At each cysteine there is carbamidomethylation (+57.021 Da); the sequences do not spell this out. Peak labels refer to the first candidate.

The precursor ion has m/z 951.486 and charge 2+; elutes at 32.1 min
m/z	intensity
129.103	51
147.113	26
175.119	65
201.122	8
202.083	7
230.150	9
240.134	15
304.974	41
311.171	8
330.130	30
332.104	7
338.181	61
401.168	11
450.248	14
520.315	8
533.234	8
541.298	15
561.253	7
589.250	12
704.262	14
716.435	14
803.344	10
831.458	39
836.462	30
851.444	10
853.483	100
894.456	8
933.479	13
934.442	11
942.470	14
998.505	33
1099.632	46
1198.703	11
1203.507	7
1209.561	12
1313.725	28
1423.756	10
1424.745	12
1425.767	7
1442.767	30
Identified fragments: y1 (175.119) | y6 (716.435) | y9 (1099.632) | y10 (1198.703) | y11 (1313.725) | y12 (1442.767) | y14^2 (836.462) | b3 (332.104) | b5 (589.250) | b6 (704.262) | b7 (803.344) | y12-H2O (1424.745) | y12-NH3 (1425.767) | p-H2O^2 (942.470)
ID: N(+0.98)DTKEDVFVHQTAIKR
Confidence in the match: fairly confident, 90%
Modified residues: deamidation on N1; Molecular formula: C82H132N24O28; Explained intensity: 35%; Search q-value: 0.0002; Source protein: Y-box-binding protein 2 (Ybx2, Q9Z2C8); Location: 115-130; Taxon: Mus musculus; Residues the ladder does not order: N1-D2, F8-H10, Q11-K15

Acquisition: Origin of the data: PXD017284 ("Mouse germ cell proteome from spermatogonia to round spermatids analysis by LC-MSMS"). Organism(s): Mus musculus. The sample: material: male germ cells; time: round spermatids; fraction: fraction 1. Proteins were subjected to digestion with trypsin. Fragmentation by HCD; spectra measured on Q Exactive HF.